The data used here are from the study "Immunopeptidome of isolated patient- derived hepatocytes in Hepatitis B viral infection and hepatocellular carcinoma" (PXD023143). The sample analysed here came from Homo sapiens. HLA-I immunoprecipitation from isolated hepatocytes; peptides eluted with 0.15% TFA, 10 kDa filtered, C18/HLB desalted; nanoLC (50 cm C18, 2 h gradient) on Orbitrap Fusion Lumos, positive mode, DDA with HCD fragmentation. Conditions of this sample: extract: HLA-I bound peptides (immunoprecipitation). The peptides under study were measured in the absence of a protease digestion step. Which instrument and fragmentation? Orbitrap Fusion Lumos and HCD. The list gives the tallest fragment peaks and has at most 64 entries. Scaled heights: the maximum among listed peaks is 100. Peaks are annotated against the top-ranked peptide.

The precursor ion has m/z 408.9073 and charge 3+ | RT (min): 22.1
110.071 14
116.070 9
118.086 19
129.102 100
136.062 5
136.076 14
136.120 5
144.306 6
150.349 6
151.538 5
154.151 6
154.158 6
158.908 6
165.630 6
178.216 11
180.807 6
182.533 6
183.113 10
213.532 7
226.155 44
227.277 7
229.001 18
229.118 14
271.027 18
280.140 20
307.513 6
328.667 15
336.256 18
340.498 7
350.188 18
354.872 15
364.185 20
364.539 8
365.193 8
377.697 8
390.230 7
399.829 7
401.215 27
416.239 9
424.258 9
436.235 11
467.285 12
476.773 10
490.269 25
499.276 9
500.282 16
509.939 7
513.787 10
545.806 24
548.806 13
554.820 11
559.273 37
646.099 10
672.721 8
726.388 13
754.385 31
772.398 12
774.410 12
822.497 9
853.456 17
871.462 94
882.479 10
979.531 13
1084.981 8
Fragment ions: {"118.086": "y1+", "774.410": "y7+", "871.462": "y8+", "436.235": "y8++", "500.282": "y9++", "548.806": "y10++", "226.155": "b2+", "229.118": "y2-H2O+", "853.456": "y8-H2O+", "545.806": "b10-NH3++"}
Proposed peptide: KPKPNGRTVEV, probability 0.99
PTMs: none
Monoisotopic mass: 1223.6986 Da
Error: +1.2 ppm
Share of listed intensity explained: 27%
Source protein: Protein LYRIC (MTDH, Q86UE4)
Organism: Homo sapiens
Neutral mass: 1223.700 Da